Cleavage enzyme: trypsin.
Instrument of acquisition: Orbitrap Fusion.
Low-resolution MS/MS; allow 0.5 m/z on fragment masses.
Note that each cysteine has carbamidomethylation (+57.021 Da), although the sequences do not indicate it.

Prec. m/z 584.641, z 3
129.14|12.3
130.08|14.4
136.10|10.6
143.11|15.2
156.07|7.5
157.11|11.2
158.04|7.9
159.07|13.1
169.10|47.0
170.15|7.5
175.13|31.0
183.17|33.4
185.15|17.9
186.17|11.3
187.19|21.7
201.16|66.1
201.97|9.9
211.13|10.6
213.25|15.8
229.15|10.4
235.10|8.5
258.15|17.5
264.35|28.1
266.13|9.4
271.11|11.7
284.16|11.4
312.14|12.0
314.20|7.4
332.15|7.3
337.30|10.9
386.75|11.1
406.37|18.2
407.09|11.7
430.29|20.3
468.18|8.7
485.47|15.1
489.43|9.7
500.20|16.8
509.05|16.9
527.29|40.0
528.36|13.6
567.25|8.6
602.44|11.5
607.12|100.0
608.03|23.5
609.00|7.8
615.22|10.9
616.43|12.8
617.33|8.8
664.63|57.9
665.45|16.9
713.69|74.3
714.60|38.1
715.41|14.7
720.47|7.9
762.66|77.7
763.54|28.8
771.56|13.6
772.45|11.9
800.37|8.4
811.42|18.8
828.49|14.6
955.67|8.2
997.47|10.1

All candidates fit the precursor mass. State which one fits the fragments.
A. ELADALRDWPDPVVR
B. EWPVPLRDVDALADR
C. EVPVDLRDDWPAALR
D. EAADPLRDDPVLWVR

Best fit: C

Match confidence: 99%
Peak annotations:
mz,ion
175.13,y1
430.29,y4
527.29,y5
264.35,y5^2
828.49,y7
607.12,y10^2
664.63,y11^2
762.66,y13^2
229.15,b2
157.11,y1-H2O
211.13,b2-H2O
201.16,a2
713.69,y12^2 or y6
159.07,imm W
528.36,y5 isotope